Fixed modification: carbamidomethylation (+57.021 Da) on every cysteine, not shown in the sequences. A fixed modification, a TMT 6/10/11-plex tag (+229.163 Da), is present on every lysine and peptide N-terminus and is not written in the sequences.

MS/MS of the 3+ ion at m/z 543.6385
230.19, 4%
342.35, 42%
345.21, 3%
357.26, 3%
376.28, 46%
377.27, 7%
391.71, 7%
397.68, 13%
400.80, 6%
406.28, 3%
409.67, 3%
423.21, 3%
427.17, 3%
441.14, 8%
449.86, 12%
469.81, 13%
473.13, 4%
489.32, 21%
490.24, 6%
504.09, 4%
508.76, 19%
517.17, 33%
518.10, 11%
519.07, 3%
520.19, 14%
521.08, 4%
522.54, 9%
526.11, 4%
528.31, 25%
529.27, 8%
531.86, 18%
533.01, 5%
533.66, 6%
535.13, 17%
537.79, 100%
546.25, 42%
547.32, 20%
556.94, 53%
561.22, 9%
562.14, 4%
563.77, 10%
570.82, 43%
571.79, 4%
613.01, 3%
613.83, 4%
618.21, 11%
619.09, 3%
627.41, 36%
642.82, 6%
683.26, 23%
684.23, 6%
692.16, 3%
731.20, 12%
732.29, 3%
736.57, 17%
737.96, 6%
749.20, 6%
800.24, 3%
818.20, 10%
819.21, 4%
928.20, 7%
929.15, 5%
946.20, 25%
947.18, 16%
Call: DGDTLSQHGIK
Estimated confidence: near certain
Close rivals: -
Modified residues: only the fixed ones
Explained intensity: 71%
Backbone bonds with an ion: 9 of 10
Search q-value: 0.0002
Protein: Ubiquilin-4 (Ubqln4, Q99NB8)
Position in protein: 63-73
Organism: Mus musculus
Precursor neutral mass: 1627.894 Da
Peaks accounted for: 537.79 parent-H2O+++, 556.94 y8++, 376.28 y1, 570.82 b9++, 546.25 y3, 342.35 y4++, 627.41 b10++, 517.17 b3, 946.20 b7, 528.31 y3-H2O, 683.26 y4, 489.32 y2, 547.32 y3 13C, 947.18 b7 13C, 449.86 y6++, 731.20 b5, 618.21 b4, 518.10 b3 13C, 818.20 b6, 529.27 y3-H2O 13C, 377.27 y1 13C, 684.23 y4 13C, 642.82 y10++, 490.24 y2 13C, 819.21 b6 13C, 406.28 y5++, 732.29 b5 13C, 619.09 b4 13C, 345.21 b1

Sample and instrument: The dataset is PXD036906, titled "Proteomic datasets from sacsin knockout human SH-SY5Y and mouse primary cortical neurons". Biological source: Mus musculus. For digestion, trypsin was used. Tandem mass spectra were obtained by CID. Expect fragment mass errors of up to 0.5 m/z.